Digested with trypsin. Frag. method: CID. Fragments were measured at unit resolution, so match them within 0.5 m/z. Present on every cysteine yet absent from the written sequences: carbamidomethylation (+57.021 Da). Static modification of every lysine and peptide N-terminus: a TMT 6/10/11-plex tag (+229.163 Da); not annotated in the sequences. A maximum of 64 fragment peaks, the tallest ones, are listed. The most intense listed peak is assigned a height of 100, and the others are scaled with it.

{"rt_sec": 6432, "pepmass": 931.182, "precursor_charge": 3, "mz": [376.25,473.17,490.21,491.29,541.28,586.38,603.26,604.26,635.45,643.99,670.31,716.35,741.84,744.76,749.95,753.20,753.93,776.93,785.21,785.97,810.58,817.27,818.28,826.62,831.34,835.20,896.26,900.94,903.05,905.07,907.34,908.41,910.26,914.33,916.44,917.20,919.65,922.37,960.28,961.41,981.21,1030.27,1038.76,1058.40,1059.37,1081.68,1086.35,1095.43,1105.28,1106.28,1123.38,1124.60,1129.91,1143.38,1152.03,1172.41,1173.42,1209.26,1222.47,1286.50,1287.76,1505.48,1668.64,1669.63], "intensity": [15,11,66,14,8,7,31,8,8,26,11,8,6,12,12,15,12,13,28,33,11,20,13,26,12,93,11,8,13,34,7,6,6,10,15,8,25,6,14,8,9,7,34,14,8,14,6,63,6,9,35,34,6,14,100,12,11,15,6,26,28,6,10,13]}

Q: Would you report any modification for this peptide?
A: No modification to report.

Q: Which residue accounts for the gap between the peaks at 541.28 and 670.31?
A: The peaks are 129.03 apart, matching glutamate (E) with residue mass 129.04.

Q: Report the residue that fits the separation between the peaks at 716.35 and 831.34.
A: Delta = 114.99; match: aspartate (D) (residue mass 115.03).

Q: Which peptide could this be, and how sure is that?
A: IVVEFLQNNPDAVYEDLINK (0.99)

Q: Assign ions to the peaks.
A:
376.25: y1
473.17: y2-NH3
490.21: y2
491.29: y2 iso1
541.28: b3
603.26: y3
604.26: y3 iso1
670.31: b4
716.35: y4
749.95: b11^2
753.20: y11^2
785.21: b12^2
810.58: y12^2
817.27: b5
818.28: b5 iso1
831.34: y5
835.20: b13^2
907.34: b14-H2O^2
916.44: b14^2
922.37: y14-H2O^2
960.28: y6
961.41: y6 iso1
981.21: b15^2
1038.76: b16^2
1058.40: b7
1059.37: b7 iso1
1095.43: b17^2
1105.28: y7-H2O
1123.38: y7
1152.03: b18^2
1172.41: b8
1173.42: b8 iso1
1222.47: y8
1286.50: b9
1505.48: y11
1668.64: b13

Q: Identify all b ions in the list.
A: b3, b4, b5, b7, b8, b9, b11, b12, b13, b14, b15, b16, b17 and b18.

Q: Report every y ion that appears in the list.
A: y1, y2, y3, y4, y5, y6, y7, y8, y11 and y12.

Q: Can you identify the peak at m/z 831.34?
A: The peak at m/z 831.34 is the ion y5, which here means the last 5 residues (DLINK), charge 1+.

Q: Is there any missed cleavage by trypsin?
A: None.